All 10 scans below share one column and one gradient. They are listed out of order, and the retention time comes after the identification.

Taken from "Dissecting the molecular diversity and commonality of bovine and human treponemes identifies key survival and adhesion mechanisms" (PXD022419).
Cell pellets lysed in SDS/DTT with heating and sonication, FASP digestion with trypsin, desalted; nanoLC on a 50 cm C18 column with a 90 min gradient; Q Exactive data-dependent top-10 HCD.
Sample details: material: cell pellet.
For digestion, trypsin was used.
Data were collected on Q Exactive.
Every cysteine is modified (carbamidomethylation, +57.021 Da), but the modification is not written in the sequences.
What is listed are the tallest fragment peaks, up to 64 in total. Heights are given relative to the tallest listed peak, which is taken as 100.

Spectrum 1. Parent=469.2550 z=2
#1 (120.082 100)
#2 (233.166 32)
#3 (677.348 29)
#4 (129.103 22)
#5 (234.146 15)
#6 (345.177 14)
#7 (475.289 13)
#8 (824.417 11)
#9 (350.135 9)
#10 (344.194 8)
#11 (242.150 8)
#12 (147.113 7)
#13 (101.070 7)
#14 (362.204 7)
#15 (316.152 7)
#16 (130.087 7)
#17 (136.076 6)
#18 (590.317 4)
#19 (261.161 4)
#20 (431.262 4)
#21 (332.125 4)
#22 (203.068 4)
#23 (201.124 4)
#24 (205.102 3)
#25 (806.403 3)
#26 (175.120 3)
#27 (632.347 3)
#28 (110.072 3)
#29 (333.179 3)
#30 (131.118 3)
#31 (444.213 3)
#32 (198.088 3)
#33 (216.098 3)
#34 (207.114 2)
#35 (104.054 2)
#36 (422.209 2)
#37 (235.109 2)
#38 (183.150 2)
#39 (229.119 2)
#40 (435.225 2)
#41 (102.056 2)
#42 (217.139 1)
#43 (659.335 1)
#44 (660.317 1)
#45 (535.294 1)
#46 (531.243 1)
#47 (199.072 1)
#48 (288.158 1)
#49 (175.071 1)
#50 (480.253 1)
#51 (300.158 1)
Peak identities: imm(F) (120.082) | a2 (233.166) | y6 (677.348) | y1-H2O (129.103) | y2 (234.146) | y3-NH3 (345.177) | y4 (475.289) | y7 (824.417) | int. FSD (350.135) | y3-H2O (344.194) | int. LQ (242.150) | y1 (147.113) | imm(Q) (101.070) | y3 (362.204) | int. SDL (316.152) | y1-NH3 (130.087) | y5 (590.317) | b2 (261.161) | int. FSD-H2O (332.125) | int. SD (203.068) | int. DL-CO (201.124) | y7-H2O (806.403) | int. SDLQ (444.213) | int. QS-H2O (198.088) | int. QS (216.098) | int. FS-CO (207.114) | int. FS (235.109) | int. DL (229.119) | y6-H2O (659.335) | y6-NH3 (660.317) | int. SD-CO (175.071)
ID: LFSDLQSK (very strong)
tR = 36.7 min

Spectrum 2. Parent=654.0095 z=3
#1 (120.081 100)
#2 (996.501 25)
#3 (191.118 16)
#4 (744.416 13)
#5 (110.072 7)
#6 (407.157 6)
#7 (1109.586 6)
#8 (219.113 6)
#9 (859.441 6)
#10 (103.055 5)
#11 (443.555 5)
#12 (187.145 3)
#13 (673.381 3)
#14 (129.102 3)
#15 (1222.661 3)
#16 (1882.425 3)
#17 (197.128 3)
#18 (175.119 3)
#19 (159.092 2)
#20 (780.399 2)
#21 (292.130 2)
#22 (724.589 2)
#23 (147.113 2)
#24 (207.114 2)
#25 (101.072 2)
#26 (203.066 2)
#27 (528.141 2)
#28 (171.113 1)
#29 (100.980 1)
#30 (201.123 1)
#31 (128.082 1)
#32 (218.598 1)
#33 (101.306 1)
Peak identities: imm(F) (120.081) | y8 (996.501) | a2 (191.118) | y6 (744.416) | imm(H) (110.072) | int. DSFG (407.157) | y9 (1109.586) | b2 (219.113) | y7 (859.441) | y5 (673.381) | y10 (1222.661) | y1 (175.119) | imm(W) (159.092) | int. SFG (292.130) | imm(Q) (101.072) | int. DS (203.066) | int. GI (171.113)
ID: FADSFGILIHDAWQALR (very strong)
tR = 83.4 min

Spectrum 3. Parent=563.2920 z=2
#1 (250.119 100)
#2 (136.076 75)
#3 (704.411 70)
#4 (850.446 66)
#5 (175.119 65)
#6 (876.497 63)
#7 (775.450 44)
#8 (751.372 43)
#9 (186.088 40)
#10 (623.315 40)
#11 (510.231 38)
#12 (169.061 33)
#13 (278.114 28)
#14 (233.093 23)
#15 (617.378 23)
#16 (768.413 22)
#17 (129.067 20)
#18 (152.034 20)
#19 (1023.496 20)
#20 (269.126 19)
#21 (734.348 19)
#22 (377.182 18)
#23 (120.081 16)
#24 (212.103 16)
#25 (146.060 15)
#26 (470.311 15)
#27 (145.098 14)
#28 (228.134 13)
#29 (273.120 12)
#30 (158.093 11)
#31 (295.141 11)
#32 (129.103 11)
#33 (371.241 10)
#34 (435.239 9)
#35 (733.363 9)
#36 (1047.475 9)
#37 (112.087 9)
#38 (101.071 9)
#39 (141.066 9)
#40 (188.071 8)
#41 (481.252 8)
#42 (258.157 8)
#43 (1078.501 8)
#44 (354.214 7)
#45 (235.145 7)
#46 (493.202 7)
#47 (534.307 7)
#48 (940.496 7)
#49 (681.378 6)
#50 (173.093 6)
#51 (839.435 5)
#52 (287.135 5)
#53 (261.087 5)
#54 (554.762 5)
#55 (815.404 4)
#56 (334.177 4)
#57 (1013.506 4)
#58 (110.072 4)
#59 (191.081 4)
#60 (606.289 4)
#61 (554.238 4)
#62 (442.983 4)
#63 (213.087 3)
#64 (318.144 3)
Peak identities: y6-CH4SO (704.411) | y1 (175.119) | y8-CH4SO (876.497) | y7-CH4SO (775.450) | b2 (186.088) | b2-NH3 (169.061) | y5-CH4SO (617.378) | y6 (768.413) | b3-H2O (269.126) | imm(F) (120.081) | y4-CH4SO (470.311) | a2 (158.093) | y3-CH4SO (371.241) | y3 (435.239) | imm(R-NH3) (112.087) | imm(Q) (101.071) | y2-CH4SO (258.157) | y4 (534.307) | y8 (940.496) | y5 (681.378) | b3 (287.135) | int. SFV (334.177)
ID: GQTASFVLM[+15.9949]R (very strong)
Probably mixed in: NYVQLGYDR (2+, m/z 564.28): b2 (278.114) | b3 (377.182) | y4 (510.231) | y5 (623.315) | y6 (751.372) | y7 (850.446) | y8 (1013.506)
tR = 39.1 min

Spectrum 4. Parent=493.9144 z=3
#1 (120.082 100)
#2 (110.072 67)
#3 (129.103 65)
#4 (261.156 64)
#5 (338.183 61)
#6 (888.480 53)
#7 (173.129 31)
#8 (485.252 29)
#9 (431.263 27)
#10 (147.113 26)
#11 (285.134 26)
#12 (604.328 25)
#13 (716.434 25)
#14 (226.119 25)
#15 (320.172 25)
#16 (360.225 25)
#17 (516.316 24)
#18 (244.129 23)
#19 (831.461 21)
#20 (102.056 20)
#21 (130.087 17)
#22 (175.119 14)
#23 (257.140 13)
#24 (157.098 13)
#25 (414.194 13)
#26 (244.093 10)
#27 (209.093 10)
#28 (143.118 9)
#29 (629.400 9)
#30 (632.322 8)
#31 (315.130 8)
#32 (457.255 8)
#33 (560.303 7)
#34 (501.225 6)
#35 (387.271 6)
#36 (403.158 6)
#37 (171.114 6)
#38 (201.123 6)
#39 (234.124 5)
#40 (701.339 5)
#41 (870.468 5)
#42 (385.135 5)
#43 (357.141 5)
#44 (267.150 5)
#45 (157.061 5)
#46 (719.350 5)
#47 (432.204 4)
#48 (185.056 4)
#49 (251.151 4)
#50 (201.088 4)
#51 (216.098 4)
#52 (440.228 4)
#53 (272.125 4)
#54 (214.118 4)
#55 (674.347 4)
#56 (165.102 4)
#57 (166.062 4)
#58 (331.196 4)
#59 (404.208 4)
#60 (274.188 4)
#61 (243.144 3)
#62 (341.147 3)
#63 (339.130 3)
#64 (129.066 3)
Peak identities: imm(F) (120.082) | imm(H) (110.072) | y1-H2O (129.103) | y2 (261.156) | b3 (338.183) | a2 (173.129) | b4 (485.252) | y4 (431.263) | y1 (147.113) | int. HF (285.134) | a5 (604.328) | b3-H2O (320.172) | y3 (360.225) | y2-NH3 (244.129) | imm(E) (102.056) | y1-NH3 (130.087) | int. HF-CO (257.140) | int. NE (244.093) | int. AV-CO (143.118) | b5 (632.322) | int. NEA (315.130) | a4 (457.255) | y5 (560.303) | int. AV (171.114) | b2 (201.123) | b4-H2O++ (234.124) | b6-H2O (701.339) | b6 (719.350) | int. HFF (432.204) | int. IH (251.151) | int. EA (201.088) | int. NE-CO (216.098) | int. VN (214.118) | y6 (674.347) | y2-H2O (243.144)
ID: SIHFFSSNEAVNK (very strong)
tR = 38.4 min

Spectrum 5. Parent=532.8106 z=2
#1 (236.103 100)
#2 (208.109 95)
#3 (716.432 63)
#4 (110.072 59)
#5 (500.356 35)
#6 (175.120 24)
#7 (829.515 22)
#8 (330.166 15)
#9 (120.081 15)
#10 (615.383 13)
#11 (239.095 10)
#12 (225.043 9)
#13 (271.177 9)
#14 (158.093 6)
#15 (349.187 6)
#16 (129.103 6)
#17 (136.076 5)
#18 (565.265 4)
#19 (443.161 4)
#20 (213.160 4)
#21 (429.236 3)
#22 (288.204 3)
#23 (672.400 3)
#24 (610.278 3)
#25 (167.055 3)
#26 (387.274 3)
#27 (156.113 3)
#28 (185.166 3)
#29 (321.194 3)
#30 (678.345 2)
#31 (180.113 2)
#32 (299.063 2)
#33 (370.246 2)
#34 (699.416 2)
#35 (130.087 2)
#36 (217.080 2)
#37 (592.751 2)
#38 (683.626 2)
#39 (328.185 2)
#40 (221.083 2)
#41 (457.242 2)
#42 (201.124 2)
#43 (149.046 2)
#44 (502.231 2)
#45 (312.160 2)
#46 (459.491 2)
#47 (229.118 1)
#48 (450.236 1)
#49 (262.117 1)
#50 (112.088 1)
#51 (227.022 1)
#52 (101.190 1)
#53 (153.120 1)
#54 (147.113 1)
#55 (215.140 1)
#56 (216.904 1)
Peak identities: y4 (500.356) | y1 (175.120) | imm(F) (120.081) | y5 (615.383) | y1-NH3 (158.093) | b5 (565.265) | y3 (387.274) | b6 (678.345) | y3-NH3 (370.246) | b4 (450.236) | imm(R-NH3) (112.088)
ID: SSKFDLIVR (strong)
tR = 66.0 min

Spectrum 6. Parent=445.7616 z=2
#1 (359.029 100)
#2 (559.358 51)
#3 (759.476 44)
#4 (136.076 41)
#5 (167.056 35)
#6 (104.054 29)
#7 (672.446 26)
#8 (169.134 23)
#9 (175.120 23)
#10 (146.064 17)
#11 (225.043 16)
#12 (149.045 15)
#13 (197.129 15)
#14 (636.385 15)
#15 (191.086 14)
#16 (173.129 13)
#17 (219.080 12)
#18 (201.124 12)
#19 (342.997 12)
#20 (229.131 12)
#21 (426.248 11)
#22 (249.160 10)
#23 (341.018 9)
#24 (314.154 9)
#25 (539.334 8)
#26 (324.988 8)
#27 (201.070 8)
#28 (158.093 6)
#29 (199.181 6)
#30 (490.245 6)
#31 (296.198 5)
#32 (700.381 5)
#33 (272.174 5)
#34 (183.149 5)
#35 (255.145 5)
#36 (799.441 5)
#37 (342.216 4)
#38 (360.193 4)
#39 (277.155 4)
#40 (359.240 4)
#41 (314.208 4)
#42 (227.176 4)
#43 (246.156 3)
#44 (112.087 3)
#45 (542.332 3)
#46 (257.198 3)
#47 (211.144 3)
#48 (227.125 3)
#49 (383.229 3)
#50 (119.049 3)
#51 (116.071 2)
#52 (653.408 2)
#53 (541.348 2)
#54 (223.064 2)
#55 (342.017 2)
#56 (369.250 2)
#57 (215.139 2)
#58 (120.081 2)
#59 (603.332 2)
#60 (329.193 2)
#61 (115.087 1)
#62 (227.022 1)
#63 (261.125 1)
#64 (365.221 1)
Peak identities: y5 (559.358) | y7 (759.476) | imm(M) (104.054) | y6 (672.446) | y1 (175.120) | a2 (191.086) | b2 (219.080) | y2-NH3 (229.131) | b3-H2O (314.154) | b2-H2O (201.070) | y1-NH3 (158.093) | int. SIL-H2O (296.198) | y3-NH3 (342.216) | y3 (359.240) | int. SIL (314.208) | y2 (246.156) | imm(R-NH3) (112.087) | y5-NH3 (542.332) | y5-H2O (541.348)
ID: MSILSLAR (very strong)
tR = 52.6 min

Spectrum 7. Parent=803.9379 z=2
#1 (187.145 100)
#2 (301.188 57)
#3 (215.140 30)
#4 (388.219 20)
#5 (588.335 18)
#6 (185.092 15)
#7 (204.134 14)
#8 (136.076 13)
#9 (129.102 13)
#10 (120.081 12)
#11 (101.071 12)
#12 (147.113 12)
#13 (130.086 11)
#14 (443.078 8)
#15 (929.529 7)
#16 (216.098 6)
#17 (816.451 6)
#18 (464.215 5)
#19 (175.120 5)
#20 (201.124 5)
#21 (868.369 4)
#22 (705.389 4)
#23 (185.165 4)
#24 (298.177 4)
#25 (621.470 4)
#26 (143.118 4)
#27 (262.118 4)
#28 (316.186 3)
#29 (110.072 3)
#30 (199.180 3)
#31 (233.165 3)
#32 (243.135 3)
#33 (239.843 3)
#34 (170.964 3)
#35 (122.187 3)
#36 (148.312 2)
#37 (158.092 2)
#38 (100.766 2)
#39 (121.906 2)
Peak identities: a2 (187.145) | y3 (301.188) | b2 (215.140) | y4 (388.219) | y6 (588.335) | int. SP (185.092) | y2 (204.134) | y1-H2O (129.102) | imm(F) (120.081) | y1 (147.113) | y1-NH3 (130.086) | y9 (929.529) | int. TN (216.098) | y8 (816.451) | int. TTNF (464.215) | int. SL (201.124) | b3-H2O (298.177) | int. NF (262.118) | b3 (316.186) | int. IE (243.135)
ID: TITTNFIEVSLSPGK (very strong)
tR = 61.6 min

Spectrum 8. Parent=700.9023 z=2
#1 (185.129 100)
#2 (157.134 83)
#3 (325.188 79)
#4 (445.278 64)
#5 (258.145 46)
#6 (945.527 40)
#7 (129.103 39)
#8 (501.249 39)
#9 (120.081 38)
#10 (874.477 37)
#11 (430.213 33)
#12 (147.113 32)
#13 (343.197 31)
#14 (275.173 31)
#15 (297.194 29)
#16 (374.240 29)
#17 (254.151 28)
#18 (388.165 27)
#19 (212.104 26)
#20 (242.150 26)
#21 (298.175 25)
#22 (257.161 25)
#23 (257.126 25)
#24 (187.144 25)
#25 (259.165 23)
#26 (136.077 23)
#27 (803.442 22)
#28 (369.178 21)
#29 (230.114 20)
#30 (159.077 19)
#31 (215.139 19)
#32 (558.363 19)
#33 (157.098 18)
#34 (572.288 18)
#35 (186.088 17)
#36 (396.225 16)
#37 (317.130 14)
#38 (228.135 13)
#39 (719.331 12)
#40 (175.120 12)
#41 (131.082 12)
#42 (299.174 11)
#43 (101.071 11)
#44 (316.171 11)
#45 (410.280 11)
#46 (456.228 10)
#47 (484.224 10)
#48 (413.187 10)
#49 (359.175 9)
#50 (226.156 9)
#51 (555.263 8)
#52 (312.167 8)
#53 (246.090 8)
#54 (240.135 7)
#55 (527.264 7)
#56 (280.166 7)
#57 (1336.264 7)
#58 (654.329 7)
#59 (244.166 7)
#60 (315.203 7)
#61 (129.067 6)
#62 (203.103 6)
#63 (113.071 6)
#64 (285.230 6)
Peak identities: b2 (185.129) | a2 (157.134) | b4-H2O (325.188) | y4 (445.278) | y2-NH3 (258.145) | y9 (945.527) | y1-H2O (129.103) | y8 (874.477) | int. ANMI (430.213) | y1 (147.113) | b4 (343.197) | y2 (275.173) | y3 (374.240) | int. AANM (388.165) | int. AGT-H2O (212.104) | b3 (242.150) | y2-H2O (257.161) | int. AAN (257.126) | int. TI-CO (187.144) | y7 (803.442) | int. AGT (230.114) | int. GT (159.077) | int. TI (215.139) | y5 (558.363) | int. AN (186.088) | int. ANM (317.130) | int. VQ (228.135) | int. GT-CO (131.082) | int. AVQ (299.174) | imm(Q) (101.071) | int. MIA (316.171) | int. NMI (359.175) | int. NM (246.090) | a4 (315.203) | int. AG (129.067)
ID: LAGTIAANMIAVQK (very strong)
tR = 49.6 min

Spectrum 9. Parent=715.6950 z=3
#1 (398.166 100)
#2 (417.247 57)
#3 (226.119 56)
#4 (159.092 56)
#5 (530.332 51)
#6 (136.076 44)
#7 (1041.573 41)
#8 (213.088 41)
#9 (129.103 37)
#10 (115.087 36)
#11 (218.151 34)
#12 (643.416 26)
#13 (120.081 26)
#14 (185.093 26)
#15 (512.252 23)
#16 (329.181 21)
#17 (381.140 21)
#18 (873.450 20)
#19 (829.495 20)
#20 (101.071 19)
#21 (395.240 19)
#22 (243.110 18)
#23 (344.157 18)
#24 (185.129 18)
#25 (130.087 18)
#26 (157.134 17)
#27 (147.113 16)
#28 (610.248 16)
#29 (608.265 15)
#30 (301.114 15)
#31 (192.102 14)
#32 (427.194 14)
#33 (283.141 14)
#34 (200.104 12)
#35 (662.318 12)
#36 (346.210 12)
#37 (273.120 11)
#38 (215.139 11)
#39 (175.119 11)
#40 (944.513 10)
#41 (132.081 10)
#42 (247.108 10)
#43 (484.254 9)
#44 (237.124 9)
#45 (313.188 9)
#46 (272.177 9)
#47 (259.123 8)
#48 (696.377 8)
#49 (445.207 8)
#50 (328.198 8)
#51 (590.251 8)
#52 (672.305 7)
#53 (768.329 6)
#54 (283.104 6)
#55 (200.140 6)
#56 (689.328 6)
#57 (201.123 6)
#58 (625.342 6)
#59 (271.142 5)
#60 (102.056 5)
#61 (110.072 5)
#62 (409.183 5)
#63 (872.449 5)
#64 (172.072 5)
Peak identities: int. PQGD (398.166) | y4 (417.247) | imm(W) (159.092) | y5 (530.332) | imm(Y) (136.076) | y9 (1041.573) | y1-H2O (129.103) | y2 (218.151) | y6 (643.416) | int. PDWI (512.252) | y3-NH3 (329.181) | y7 (829.495) | imm(Q) (101.071) | int. GNA (243.110) | int. TGNA (344.157) | y1-NH3 (130.087) | y1 (147.113) | int. PQGDPD (610.248) | b6 (608.265) | int. QGD (301.114) | int. PQG (283.141) | y3 (346.210) | int. TGN (273.120) | y8 (944.513) | b2-H2O (247.108) | a2 (237.124) | int. IAQ (313.188) | int. PDWIIA (696.377) | y3-H2O (328.198) | y2-H2O (200.140) | b7-H2O (689.328) | y2-NH3 (201.123) | int. AQA (271.142)
ID: YTTGNAVPQGDPDWIIAQAK (very strong)
tR = 57.5 min

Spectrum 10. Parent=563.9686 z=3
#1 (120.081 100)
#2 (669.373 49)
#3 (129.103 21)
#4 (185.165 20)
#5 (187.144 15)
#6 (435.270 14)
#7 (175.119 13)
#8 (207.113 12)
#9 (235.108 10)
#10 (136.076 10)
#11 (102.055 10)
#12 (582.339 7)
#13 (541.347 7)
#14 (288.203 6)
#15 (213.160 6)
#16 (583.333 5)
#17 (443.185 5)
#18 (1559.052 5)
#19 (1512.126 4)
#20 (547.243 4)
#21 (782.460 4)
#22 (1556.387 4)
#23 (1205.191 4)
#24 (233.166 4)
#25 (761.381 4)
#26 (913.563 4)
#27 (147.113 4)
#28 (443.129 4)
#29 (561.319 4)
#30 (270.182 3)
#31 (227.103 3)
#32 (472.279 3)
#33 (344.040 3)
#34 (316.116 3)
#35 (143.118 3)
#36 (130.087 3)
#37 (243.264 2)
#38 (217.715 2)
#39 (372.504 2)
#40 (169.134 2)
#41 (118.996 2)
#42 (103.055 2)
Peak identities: imm(F) (120.081) | y5 (669.373) | a2 (187.144) | y3 (435.270) | y1 (175.119) | int. SF-CO (207.113) | int. SF (235.108) | imm(E) (102.055) | y4 (582.339) | y2 (288.203) | y6 (782.460) | b7 (761.381) | b4 (472.279)
ID: TIKESSDFISFFLR (very strong)
tR = 70.3 min